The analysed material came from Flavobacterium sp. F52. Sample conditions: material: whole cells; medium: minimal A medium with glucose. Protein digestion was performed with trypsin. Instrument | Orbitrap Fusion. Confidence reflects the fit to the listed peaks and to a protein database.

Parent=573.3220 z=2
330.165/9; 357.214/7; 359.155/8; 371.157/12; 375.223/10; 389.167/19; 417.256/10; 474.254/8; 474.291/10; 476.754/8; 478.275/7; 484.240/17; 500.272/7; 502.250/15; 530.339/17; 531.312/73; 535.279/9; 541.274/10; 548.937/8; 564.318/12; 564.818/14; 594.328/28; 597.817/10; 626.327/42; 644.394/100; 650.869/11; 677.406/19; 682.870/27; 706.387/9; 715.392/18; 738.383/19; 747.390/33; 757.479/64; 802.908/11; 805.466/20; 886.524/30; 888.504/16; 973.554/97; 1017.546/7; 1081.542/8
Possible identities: {"TASEILGVQ(deam)VK": "almost certain"}
Modifications: deamidation on Q9 | Chemical formula: C50H88N12O18 | Calculated mass: 1144.6340 Da | Precursor mass error: -3.9 ppm | Cleavages seen: 7 of 10 | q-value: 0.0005 | Observed mass: 1144.629 Da
Peak assignments:
ion	m/z
y3	375.223
y4	474.291
y5	531.312
y6	644.394
y7	757.479
y8	886.524
y9	973.554
b4	389.167
b5	502.250
y3-H2O	357.214
y9-H2O++	478.275
b4-H2O	371.157
b5-H2O	484.240
a5	474.254
parent-H2O++	564.318
int SEI	330.165
parent-H2O++ M+1	564.818